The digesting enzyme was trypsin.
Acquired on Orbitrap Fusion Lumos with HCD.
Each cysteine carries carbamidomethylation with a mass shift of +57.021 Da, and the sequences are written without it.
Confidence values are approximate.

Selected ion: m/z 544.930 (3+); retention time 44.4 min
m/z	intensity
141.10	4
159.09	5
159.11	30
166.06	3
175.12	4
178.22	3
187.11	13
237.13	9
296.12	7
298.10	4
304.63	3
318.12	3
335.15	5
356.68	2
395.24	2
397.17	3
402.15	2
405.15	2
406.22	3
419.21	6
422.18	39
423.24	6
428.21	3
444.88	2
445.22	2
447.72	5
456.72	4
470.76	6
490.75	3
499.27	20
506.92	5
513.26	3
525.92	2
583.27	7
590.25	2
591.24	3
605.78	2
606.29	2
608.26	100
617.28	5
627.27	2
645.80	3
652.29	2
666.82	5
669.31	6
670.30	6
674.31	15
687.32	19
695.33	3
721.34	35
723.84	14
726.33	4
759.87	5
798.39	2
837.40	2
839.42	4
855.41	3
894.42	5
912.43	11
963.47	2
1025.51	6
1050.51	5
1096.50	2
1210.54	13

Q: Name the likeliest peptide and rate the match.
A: {"SVVHCSK[GG]IWSCR": "very high"}

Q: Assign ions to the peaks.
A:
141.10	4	n/a
159.09	5	W immonium
159.11	30	a(2)
166.06	3	n/a
175.12	4	y(1)
178.22	3	n/a
187.11	13	b(2)
237.13	9	int VH
296.12	7	y(4)-NH3++
298.10	4	int HC
304.63	3	y(4)++
318.12	3	y(2)-NH3
335.15	5	y(2)
356.68	2	n/a
395.24	2	a(4)
397.17	3	int VHC
402.15	2	n/a
405.15	2	y(3)-NH3
406.22	3	n/a
419.21	6	n/a
422.18	39	y(3)
423.24	6	b(4)
428.21	3	n/a
444.88	2	n/a
445.22	2	n/a
447.72	5	b(7)-H2O++
456.72	4	b(7)++
470.76	6	n/a
490.75	3	n/a
499.27	20	n/a
506.92	5	n/a
513.26	3	b(8)++
525.92	2	n/a
583.27	7	b(5)
590.25	2	y(4)-H2O
591.24	3	y(4)-NH3
605.78	2	y(8)++
606.29	2	b(9)++
608.26	100	y(4)
617.28	5	n/a
627.27	2	int HCSK[GG]
645.80	3	n/a
652.29	2	b(6)-H2O
666.82	5	n/a
669.31	6	n/a
670.30	6	b(6)
674.31	15	y(9)++
687.32	19	n/a
695.33	3	n/a
721.34	35	y(5)
723.84	14	y(10)++
726.33	4	n/a
759.87	5	n/a
798.39	2	n/a
837.40	2	n/a
839.42	4	n/a
855.41	3	n/a
894.42	5	b(7)-H2O
912.43	11	b(7)
963.47	2	y(6)
1025.51	6	b(8)
1050.51	5	y(7)
1096.50	2	n/a
1210.54	13	y(8)

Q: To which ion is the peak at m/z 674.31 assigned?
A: m/z 674.31 is identified as y(9)++, representing the last 9 residues (HCSKIWSCR), charge 2+.

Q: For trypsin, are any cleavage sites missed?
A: No missed cleavages.